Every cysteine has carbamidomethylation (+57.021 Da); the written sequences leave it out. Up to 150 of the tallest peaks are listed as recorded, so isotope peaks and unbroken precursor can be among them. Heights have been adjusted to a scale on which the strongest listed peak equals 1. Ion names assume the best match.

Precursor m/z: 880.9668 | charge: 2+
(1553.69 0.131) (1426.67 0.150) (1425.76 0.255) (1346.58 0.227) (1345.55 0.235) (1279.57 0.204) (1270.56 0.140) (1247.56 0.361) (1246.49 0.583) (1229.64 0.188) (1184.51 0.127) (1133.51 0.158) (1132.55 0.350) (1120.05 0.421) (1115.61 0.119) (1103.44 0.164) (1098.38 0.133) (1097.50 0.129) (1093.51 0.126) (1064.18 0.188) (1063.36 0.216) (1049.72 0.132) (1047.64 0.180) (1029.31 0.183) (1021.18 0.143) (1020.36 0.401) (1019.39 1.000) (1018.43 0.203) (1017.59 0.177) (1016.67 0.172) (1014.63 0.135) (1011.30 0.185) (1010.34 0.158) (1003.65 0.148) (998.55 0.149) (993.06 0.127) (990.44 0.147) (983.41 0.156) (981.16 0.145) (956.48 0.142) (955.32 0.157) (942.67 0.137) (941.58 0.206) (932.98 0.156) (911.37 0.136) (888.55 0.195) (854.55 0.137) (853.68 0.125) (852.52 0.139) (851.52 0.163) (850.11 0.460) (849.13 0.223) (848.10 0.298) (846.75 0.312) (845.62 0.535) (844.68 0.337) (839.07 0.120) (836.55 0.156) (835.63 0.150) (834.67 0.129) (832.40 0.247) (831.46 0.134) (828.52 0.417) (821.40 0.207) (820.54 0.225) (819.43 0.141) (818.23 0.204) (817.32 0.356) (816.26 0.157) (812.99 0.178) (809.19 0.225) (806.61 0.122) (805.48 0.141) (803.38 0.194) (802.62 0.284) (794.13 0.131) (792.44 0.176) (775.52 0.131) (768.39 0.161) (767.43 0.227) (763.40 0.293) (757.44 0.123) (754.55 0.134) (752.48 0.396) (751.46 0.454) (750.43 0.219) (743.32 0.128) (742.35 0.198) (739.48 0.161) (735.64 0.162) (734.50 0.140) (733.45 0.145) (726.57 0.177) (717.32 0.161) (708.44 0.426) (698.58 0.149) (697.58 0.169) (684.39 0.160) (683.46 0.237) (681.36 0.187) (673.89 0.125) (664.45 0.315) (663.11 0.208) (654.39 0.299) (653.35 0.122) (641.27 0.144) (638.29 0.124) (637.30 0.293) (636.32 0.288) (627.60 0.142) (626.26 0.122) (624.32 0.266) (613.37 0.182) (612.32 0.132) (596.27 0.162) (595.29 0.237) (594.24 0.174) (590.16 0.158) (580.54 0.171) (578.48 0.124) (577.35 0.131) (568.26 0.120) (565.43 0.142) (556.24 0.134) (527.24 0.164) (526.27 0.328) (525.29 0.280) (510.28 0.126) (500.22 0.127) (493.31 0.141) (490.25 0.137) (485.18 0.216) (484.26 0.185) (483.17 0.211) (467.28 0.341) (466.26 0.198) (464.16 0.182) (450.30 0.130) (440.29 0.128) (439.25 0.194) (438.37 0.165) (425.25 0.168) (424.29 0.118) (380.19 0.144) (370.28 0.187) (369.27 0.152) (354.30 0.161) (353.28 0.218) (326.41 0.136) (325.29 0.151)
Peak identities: 464.16 [y4]; 577.35 [y5 +L]; 664.45 [y6 +S]; 751.46 [y7 +S]; 888.55 [y8 +H]; 1019.39 [y9 +M]; 1132.55 [y10 +I]; 1246.49 [y11 +N]; 1345.55 [y12 +V]; 742.35 [b8]; 1010.34 [b10 +MH]; 1097.50 [b11 +S]; 1184.51 [b12 +S]; 1425.76 [b14 +LQ]; 1553.69 [b15 +Q]; 612.32 [b7-NH3]; 1279.57 [b13-H2O]; 1020.36 [y9 13C]; 1133.51 [y10 13C]; 1247.56 [y11 13C]; 1346.58 [y12 13C]; 1426.67 [b14 13C]
ID: GVTSAVNIMHSSLQQGK(+4)
Confidence: 99%
Modified residues: a SILAC label on K17 | Molecular formula: C73H121[2H]4N23O25S | Theoretical neutral mass: 1759.9189 Da | Mass error: +0.1 ppm | Backbone bonds with an ion: 11 of 16 | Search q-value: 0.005 | From protein: Conserved oligomeric Golgi complex subunit 4 (COG4, Q9H9E3) | Residues: 512-528

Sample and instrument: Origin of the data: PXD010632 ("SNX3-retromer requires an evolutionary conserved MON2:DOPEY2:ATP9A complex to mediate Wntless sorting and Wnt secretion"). The sample comes from Homo sapiens. The sample: strain: RPE-1; material: cell lysate; extract: GFP nanotrap immunoprecipitation; silac channels: GFP (light), GFP-SNX3 (medium), GFP-SNX12 (heavy). Proteins were proteolysed with trypsin. Spectra were acquired by CID fragmentation; the instrument was LTQ Orbitrap Velos. Fragment m/z values are accurate only to about 0.5.